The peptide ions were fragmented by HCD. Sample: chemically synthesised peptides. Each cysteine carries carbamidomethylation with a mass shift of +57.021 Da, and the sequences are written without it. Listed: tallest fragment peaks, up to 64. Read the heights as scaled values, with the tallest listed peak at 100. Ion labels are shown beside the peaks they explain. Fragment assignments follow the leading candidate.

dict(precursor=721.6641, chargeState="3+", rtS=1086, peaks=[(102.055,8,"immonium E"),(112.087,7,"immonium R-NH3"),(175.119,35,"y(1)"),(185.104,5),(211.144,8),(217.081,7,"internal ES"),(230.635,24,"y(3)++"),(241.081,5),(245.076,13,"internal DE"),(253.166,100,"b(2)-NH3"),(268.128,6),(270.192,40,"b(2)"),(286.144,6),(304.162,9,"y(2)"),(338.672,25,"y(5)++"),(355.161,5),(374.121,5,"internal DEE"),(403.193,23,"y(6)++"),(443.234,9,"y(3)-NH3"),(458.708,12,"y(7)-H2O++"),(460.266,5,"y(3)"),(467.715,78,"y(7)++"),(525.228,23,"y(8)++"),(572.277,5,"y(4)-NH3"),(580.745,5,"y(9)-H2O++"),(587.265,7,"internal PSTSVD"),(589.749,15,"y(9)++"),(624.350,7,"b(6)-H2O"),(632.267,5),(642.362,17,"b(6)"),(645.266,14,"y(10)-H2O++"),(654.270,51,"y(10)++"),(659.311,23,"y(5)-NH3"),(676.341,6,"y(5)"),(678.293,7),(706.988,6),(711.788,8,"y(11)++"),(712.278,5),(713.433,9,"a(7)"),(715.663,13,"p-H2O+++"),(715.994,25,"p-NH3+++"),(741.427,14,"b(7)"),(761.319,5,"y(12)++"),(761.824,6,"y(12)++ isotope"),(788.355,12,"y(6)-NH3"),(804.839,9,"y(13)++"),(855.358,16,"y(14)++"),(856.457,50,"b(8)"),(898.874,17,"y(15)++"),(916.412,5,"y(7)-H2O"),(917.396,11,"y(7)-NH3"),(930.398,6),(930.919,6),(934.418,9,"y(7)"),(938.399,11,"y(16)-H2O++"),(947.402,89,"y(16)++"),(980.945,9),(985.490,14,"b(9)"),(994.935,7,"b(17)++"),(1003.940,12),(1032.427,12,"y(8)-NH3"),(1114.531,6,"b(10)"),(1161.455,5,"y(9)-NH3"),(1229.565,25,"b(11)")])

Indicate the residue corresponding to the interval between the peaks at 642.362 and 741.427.
The spacing comes out at 99.065. That corresponds to valine (V), residue mass 99.068.

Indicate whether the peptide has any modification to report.
Modifications to report: none.

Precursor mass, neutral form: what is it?
2161.970 Da; that is (m/z − 1.00728) times 3.

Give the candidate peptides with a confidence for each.
1. LRPSTSVDEEDEESERER	firm, 99%